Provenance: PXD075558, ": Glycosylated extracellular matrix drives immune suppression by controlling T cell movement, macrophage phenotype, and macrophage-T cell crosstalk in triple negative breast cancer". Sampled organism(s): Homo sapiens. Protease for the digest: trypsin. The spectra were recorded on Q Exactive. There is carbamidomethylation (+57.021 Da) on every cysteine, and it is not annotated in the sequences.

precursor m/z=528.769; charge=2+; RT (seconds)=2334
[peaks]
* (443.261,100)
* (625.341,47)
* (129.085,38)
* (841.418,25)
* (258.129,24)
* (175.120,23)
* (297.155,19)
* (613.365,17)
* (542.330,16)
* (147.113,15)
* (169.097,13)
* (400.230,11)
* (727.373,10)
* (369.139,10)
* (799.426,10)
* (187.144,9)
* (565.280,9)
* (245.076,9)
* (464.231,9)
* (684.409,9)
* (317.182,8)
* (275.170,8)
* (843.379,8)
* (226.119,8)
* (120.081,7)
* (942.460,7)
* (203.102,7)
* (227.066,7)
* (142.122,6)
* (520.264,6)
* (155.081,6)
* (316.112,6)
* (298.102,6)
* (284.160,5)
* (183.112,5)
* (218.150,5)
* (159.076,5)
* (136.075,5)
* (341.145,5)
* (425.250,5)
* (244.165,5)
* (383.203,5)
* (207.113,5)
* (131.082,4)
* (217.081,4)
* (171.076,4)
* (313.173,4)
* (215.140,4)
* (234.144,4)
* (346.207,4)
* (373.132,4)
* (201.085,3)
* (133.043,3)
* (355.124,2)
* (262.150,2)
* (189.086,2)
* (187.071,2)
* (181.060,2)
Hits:
- GAEDAAVPAQK - 99%
Modified residues: none; Molecular formula: C44H73N13O17; Intensity explained: 37%; Bonds covered: 8 of 10; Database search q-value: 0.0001; Species: Homo sapiens; Precursor neutral mass: 1055.523 Da; Order not fixed by the main ion series: G1-E3
Fragment matches:
y1 147.113
y2 275.170
int(PAQ) 297.155
int(AED-H2O) 298.102
int(AED) 316.112
y3 346.207
b4-H2O 355.124
b4 373.132
y4-H2O 425.250
y4 443.261
p-NH3^2 520.264
y5 542.330
y6 613.365
y7 684.409
y8 799.426